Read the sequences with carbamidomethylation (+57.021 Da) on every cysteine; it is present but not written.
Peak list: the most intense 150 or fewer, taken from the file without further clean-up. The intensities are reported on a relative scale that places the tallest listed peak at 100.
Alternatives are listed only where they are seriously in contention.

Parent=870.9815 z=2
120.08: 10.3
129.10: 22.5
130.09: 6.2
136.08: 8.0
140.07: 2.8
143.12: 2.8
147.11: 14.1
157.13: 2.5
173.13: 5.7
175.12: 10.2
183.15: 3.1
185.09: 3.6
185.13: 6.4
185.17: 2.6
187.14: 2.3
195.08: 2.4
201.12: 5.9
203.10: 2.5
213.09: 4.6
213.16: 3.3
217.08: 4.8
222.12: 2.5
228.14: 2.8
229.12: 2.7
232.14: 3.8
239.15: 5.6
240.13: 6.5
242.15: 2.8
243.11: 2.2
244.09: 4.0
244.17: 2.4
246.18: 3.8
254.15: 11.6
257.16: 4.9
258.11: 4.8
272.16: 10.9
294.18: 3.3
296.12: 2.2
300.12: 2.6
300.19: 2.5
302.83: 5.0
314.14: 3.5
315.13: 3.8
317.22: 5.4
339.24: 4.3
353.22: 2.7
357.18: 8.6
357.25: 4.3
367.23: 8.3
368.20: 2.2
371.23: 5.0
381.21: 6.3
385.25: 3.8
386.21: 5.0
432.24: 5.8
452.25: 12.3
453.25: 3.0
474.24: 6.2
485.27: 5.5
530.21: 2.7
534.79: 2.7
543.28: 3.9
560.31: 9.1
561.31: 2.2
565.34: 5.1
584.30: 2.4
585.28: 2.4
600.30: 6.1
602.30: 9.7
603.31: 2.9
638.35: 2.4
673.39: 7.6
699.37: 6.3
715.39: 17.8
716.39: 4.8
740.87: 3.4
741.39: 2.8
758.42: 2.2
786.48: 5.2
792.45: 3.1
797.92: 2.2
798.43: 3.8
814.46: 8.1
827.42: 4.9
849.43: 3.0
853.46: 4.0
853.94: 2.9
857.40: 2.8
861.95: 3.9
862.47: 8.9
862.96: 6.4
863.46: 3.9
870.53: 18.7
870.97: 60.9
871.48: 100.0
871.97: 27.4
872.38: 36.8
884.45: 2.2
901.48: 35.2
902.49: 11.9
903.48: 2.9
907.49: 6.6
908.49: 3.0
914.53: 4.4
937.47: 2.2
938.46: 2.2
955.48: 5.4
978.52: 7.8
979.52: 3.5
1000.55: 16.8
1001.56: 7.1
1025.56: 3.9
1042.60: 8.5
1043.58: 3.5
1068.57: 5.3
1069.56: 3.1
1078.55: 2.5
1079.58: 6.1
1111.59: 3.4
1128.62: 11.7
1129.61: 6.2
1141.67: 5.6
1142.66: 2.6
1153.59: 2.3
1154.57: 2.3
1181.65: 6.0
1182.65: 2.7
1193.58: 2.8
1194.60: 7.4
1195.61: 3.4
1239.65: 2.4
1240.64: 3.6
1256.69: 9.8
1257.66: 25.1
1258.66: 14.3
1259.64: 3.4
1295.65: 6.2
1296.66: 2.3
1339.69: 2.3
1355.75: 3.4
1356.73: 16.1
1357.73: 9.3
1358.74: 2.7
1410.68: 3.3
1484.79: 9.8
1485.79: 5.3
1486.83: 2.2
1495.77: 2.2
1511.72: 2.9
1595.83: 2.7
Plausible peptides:
1. KQEVDVQQLIQDAVK, 0.99
Precursor error: +3.8 ppm; Intensity explained: 40%; Bonds covered: 13 of 14; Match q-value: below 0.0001; Protein match: Gasdermin-E (Gsdme, Q9Z2D3); Protein's organism: Mus musculus; Measured neutral mass: 1739.948 Da
What each peak is:
m/z 129.10: y1-H2O
m/z 130.09: y1-NH3
m/z 147.11: y1
m/z 239.15: b2-H2O
m/z 240.13: b2-NH3
m/z 246.18: y2
m/z 257.16: b2
m/z 300.19: y3-NH3
m/z 315.13: int QDA
m/z 317.22: y3
m/z 357.18: int QEV
m/z 368.20: b3-H2O
m/z 386.21: b3
m/z 432.24: y4
m/z 485.27: b4
m/z 534.79: b9++
m/z 543.28: y5-NH3
m/z 560.31: y5
m/z 561.31: y5 isotope
m/z 600.30: b5
m/z 673.39: y6
m/z 699.37: b6
m/z 786.48: y7
m/z 797.92: b14++
m/z 798.43: y14-NH3++
m/z 827.42: b7
m/z 862.47: p-NH3++
m/z 870.97: p++
m/z 871.48: p++ isotope
m/z 914.53: y8
m/z 937.47: b8-H2O
m/z 938.46: b8-NH3
m/z 955.48: b8
m/z 1025.56: y9-NH3
m/z 1042.60: y9
m/z 1068.57: b9
m/z 1141.67: y10
m/z 1142.66: y10 isotope
m/z 1181.65: b10
m/z 1182.65: b10 isotope
m/z 1239.65: y11-NH3
m/z 1240.64: y11-NH3 isotope
m/z 1256.69: y11
m/z 1355.75: y12
m/z 1484.79: y13
m/z 1485.79: y13 isotope
m/z 1495.77: b13
m/z 1595.83: y14-NH3
Probable co-eluting peptide: ETTDTDTADQVIASFK [z=2] - y2 294.18, y3 381.21, y4 452.25, y5 565.34, y8 907.49, y9 978.52, y10 1079.58, y11 1194.60, y12 1295.65, y13 1410.68, y14 1511.72

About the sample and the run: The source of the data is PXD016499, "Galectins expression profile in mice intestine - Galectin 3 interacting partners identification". Sample organism: Mus musculus. Conditions of this sample: strain: C57BL/6; material: jejunum enterocytes. Proteins were cut into peptides with trypsin. Tandem mass spectra were obtained by HCD.